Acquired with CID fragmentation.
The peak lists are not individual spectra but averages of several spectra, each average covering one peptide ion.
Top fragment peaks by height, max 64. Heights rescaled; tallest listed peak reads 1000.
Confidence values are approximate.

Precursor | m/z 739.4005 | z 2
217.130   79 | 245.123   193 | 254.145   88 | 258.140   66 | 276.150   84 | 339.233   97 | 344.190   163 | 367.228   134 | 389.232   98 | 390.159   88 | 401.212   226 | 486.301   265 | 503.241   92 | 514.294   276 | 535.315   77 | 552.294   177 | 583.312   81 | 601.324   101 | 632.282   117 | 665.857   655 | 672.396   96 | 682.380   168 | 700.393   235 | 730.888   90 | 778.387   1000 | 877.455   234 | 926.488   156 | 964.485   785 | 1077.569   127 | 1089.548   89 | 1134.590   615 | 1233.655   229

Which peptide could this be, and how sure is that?
FPVGISVPEYIEK, 0.99

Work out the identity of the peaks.
217.13: a2 | 245.12: b2 | 254.15: int PVG | 258.14: y2-H2O | 276.15: y2 | 344.19: b3 | 367.23: int PVGI | 389.23: y3 | 390.16: int PEY | 401.21: b4 | 486.30: a5 | 503.24: int PEYI | 514.29: b5 | 552.29: y4 | 583.31: b6-H2O | 601.32: b6 | 632.28: int PEYIE | 665.86: y12^2 | 672.40: a7 | 682.38: b7-H2O | 700.39: b7 | 778.39: y6 | 877.46: y7 | 926.49: b9 | 964.49: y8 | 1077.57: y9 | 1089.55: b10 | 1134.59: y10 | 1233.66: y11

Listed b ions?
b2, b3, b4, b5, b6, b7, b9 and b10.

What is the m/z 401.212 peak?
m/z 401.212 = b4; the first 4 residues (FPVG), charge 1+.

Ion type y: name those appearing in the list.
y2, y3, y4, y6, y7, y8, y9, y10, y11 and y12.